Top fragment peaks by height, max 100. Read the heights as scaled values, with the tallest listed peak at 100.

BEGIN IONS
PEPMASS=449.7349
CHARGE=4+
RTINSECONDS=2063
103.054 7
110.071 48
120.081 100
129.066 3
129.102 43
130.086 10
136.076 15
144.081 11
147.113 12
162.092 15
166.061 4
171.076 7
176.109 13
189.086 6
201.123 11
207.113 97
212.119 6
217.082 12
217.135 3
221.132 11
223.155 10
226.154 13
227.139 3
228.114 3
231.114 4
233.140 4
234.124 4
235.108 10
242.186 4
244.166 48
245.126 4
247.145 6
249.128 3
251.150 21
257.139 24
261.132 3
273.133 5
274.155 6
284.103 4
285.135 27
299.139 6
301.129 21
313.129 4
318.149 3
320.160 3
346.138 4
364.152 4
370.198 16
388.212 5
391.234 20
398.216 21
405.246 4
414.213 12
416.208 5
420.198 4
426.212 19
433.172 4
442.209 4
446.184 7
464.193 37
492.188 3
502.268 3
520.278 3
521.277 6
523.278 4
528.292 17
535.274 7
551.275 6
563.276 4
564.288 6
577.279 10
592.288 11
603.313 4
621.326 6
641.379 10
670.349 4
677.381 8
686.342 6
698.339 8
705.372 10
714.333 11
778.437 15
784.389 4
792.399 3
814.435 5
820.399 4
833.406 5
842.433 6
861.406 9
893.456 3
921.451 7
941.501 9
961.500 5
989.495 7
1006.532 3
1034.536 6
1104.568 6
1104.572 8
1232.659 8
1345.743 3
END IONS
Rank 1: SFTDIKYYHIHFPK [very strong, 99%]
PTMs: none
Formula: C88H122N20O21
Calculated mass: 1794.9093 Da
Error: +0.6 ppm
Intensity explained: 67%
Neutral mass: 1794.910 Da
Order not shown by the fragments: S1-F2, T3-D4
What each peak is:
| m/z | ion |
|---|---|
| 110.071 | H immonium |
| 120.081 | F immonium |
| 129.102 | y1-H2O |
| 130.086 | y1-NH3 |
| 136.076 | Y immonium |
| 147.113 | y1 |
| 189.086 | int. TD-CO |
| 207.113 | a2 |
| 217.082 | int. TD |
| 223.155 | int. HI-CO |
| 226.154 | y2-H2O |
| 227.139 | y2-NH3 |
| 235.108 | b2 |
| 242.186 | int. IK |
| 244.166 | y2 |
| 251.150 | int. HI |
| 257.139 | int. HF-CO |
| 273.133 | int. YH-CO |
| 285.135 | int. HF |
| 301.129 | int. YH |
| 346.138 | int. FTD-H2O |
| 364.152 | int. FTD |
| 388.212 | int. HIH |
| 391.234 | y3 |
| 398.216 | int. IHF |
| 414.213 | int. YHI |
| 433.172 | b4-H2O |
| 464.193 | int. YYH |
| 520.278 | int. DIKY |
| 521.277 | y12^3+ |
| 528.292 | y4 |
| 551.275 | int. YHIH |
| 577.279 | int. YYHI |
| 592.288 | int. KYYH |
| 641.379 | y5 |
| 778.437 | y6 |
| 941.501 | y7 |
| 1104.568 | y8 |
| 1232.659 | y9 |
| 1345.743 | y10 |

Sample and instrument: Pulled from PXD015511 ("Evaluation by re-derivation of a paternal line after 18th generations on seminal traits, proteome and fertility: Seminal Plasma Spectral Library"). The sample material stems from Oryctolagus cuniculus. Digest: trypsin. What were the spectra measured on? TripleTOF 5600.